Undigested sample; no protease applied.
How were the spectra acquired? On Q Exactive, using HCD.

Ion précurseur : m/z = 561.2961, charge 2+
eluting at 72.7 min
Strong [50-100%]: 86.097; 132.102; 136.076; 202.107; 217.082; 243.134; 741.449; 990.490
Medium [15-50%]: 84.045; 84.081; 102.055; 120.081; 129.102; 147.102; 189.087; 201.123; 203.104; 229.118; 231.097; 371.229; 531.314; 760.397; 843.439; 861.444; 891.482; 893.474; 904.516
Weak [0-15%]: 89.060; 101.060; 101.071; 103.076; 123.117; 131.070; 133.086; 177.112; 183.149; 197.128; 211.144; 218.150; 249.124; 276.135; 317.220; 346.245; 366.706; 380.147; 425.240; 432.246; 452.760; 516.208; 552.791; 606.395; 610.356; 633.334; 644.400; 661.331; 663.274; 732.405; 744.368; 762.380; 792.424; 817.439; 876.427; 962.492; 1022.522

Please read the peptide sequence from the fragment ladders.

At charge 2+, a precursor m/z of 561.2961 gives a neutral mass of 1120.578 Da.

From a start of water plus a proton (19.018), the y ions read from the C-terminal end:
y1 132.102: +113.084 = L/I
y 893.474: +761.372 = an unread stretch
y 1022.522: +129.048 = E
Last y ion to whole peptide (MH+): 99.06 = V

b ions, from the N-terminus, starting at a proton (1.007):
b2 229.118: +228.111 = a gap consistent with D + L/I, or E + V, or M + P
b 661.331: +432.213 = an unread stretch
b 760.397: +99.066 = V
b 861.444: +101.047 = T
b 990.490: +129.046 = E
What remains between the final b ion and the whole peptide (MH+, less water)? 113.08 = L/I

Putting the steps together: VE[432.213]VTEL. This is not a full sequence. L stands for leucine or isoleucine, which have the same mass.

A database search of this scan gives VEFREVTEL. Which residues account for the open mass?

FRE accounts for the 432.213 gap (calc. 432.212).
Its calculated mass is 1120.576 Da, and the precursor gives 1120.578.

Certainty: very strong
Peak identities: 132.102: y1; 893.474: y7; 1022.522: y8; 229.118: b2; 661.331: b5; 760.397: b6; 861.444: b7; 990.490: b8; 243.134: y2-H2O; 843.439: b7-H2O; 201.123: a2; 633.334: a5; 732.405: a6; 962.492: a8; 84.045: imm(E-H2O); 86.097: imm(L/I); 102.055: imm(E); 120.081: imm(F)
Probably mixed in: SEYPIVDGKL, 2+, precursor 560.80. Ions: 217.082: b2; 317.220: y3; 380.147: b3; 432.246: y4; 531.314: y5; 644.400: y6; 741.449: y7; 904.516: y8